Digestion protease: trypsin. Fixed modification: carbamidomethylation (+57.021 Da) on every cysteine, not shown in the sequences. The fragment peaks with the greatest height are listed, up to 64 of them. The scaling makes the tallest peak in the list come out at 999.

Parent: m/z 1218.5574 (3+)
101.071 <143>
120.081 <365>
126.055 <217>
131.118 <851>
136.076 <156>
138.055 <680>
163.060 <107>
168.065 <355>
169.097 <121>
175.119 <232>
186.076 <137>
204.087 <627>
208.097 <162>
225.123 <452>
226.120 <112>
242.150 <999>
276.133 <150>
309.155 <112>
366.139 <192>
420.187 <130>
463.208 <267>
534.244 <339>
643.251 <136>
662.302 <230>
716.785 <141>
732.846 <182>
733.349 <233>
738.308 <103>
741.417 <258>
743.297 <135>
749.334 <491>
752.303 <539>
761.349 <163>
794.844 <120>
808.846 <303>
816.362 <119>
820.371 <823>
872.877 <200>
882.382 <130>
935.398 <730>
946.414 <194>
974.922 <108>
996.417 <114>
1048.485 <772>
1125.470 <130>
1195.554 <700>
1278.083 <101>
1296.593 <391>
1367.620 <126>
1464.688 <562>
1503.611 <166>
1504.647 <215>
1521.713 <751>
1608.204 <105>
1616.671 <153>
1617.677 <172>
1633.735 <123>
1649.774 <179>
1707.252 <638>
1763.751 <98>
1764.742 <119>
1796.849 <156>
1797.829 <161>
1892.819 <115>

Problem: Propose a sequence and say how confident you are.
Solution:
* LQPTGSQCVEHECFALFQGPATFLDASQACQR: confident

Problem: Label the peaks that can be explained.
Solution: b2 242.150 | y7 820.371 | y9 1048.485 | y14 1521.713 | y8 935.398 | y10 1195.554 | y13 1464.688 | y6 749.334 | b2-NH3 225.123 | y11 1296.593 | Imm-F 120.081 | y4 534.244 | y3 463.208 | y13^2 M+1 733.349 | y1 175.119 | y5 662.302 | b15^2 872.877 | y13^2 732.846 | y15 1649.774 | y14^2 761.349 | y16 1796.849 | FQ internal 276.133 | Imm-Q 101.071 | y12 1367.620 | PA internal 169.097 | QP internal 226.120